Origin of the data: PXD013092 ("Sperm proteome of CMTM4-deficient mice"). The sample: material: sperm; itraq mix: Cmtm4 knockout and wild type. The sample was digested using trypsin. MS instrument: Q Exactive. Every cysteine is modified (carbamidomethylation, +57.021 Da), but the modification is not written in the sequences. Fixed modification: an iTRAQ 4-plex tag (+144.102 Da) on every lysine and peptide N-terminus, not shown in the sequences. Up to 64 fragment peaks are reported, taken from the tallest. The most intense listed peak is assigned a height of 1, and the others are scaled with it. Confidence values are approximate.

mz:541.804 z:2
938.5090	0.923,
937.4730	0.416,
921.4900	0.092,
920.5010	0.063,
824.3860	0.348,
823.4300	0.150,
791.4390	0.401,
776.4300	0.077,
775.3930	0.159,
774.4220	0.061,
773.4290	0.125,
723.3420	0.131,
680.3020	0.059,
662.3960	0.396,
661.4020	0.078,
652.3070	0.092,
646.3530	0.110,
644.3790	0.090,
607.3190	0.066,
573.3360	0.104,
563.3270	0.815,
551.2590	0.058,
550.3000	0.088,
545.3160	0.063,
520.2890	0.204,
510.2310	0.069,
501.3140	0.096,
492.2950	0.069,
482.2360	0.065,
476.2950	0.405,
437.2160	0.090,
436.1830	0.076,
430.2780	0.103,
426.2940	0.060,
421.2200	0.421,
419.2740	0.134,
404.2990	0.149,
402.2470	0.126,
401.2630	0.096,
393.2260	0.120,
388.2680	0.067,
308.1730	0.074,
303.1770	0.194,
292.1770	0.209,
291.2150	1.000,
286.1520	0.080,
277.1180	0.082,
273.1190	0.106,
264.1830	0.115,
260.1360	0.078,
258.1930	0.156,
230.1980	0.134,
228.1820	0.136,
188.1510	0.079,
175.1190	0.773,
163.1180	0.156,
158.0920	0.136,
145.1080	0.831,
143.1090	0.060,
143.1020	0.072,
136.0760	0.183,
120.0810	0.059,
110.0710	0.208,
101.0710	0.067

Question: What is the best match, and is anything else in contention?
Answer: FEVSGQK
P(correct): 99%

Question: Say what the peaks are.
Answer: 101.0710 -> imm. Q | 120.0810 -> imm. F | 145.1080 -> tag ion | 264.1830 -> a1 | 273.1190 -> SGQ internal | 291.2150 -> y1 | 292.1770 -> b1 | 393.2260 -> a2 | 401.2630 -> y2-H2O | 402.2470 -> y2-NH3 | 419.2740 -> y2 | 421.2200 -> b2 | 476.2950 -> y3 | 492.2950 -> a3 | 520.2890 -> b3 | 545.3160 -> y4-H2O | 563.3270 -> y4 | 607.3190 -> b4 | 644.3790 -> y5-H2O | 662.3960 -> y5 | 773.4290 -> y6-H2O | 791.4390 -> y6

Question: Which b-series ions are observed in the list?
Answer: b1, b2, b3 and b4.

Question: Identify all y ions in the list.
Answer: y1, y2, y3, y4, y5 and y6.